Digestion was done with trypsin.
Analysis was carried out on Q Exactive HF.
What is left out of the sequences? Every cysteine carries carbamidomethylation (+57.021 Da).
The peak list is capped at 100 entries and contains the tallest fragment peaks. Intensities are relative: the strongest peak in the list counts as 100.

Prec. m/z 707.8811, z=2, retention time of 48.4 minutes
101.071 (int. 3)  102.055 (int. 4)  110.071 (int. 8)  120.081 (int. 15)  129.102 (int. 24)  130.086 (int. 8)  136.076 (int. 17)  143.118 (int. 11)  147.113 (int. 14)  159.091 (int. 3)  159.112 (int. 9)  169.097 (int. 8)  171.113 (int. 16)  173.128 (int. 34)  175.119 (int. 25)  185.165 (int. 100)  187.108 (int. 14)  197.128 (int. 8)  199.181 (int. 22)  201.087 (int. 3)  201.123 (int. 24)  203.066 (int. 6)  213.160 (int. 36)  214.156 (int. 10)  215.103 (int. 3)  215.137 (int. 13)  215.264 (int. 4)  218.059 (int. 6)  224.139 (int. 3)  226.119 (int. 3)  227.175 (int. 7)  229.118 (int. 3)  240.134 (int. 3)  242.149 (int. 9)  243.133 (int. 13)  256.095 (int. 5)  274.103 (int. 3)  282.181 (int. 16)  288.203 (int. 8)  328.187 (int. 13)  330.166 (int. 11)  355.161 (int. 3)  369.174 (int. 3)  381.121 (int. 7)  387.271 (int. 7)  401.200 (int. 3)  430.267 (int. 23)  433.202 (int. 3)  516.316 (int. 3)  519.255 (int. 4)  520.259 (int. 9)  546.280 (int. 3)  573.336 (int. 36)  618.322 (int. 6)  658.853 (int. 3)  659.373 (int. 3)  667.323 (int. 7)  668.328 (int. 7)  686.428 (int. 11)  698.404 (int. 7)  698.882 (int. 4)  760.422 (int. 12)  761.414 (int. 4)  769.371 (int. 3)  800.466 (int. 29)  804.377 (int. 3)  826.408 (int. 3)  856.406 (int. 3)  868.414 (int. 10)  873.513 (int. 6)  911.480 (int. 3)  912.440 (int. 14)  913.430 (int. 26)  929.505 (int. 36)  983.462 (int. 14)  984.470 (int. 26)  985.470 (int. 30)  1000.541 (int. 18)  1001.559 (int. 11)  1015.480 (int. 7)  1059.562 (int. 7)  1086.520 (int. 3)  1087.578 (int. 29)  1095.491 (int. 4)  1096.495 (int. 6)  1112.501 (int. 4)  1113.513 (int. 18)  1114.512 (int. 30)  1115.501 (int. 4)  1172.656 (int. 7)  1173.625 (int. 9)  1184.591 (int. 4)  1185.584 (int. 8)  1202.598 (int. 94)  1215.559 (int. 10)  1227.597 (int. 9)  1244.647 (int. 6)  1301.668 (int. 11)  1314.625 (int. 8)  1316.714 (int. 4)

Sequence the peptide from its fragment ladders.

The precursor ion at m/z 707.8811 carries charge 2+, so its neutral mass is 1413.748 Da.

Start at 19.018 (water plus a proton) and follow the y series from the C-terminus:
y1 175.119: +156.101 = R
y2 288.203: +113.084 = L/I
y3 387.271: +99.068 = V
y4 516.316: +129.045 = E
y5 573.336: +57.020 = G
y7 800.466: +227.130 = tentatively A + R, or L/I + N, or Q + V, order unknown
y8 929.505: +129.039 = E
y9 1000.541: +71.036 = A
y10 1087.578: +87.037 = S
y11 1202.598: +115.020 = D
y12 1301.668: +99.070 = V
The gap from the last y ion to the whole peptide (MH+) is 113.09, which corresponds to L/I

b ions, from the N-terminus, starting at a proton (1.007):
b2 213.160: +212.153 = tentatively L/I + V, order unknown
b3 328.187: +115.027 = D

The steps fix LVDSAE[227.130]GEVLR, where a mass stands for residues that they leave open. Leu and Ile weigh the same, so both are written L.

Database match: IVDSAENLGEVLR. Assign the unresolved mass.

NL weighs 227.127, for the gap of 227.130.
The whole peptide comes to 1413.746 Da, against 1413.748 measured.

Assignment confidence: 99%
Marked peaks: 102.055 -> imm(E), 175.119 -> y1, 185.165 -> a2, 213.160 -> b2, 256.095 -> internal DSA-H2O, 274.103 -> internal DSA, 288.203 -> y2, 328.187 -> b3, 387.271 -> y3, 516.316 -> y4, 573.336 -> y5, 800.466 -> y7, 929.505 -> y8, 1000.541 -> y9, 1087.578 -> y10, 1184.591 -> y11-H2O, 1185.584 -> y11-NH3, 1202.598 -> y11, 1301.668 -> y12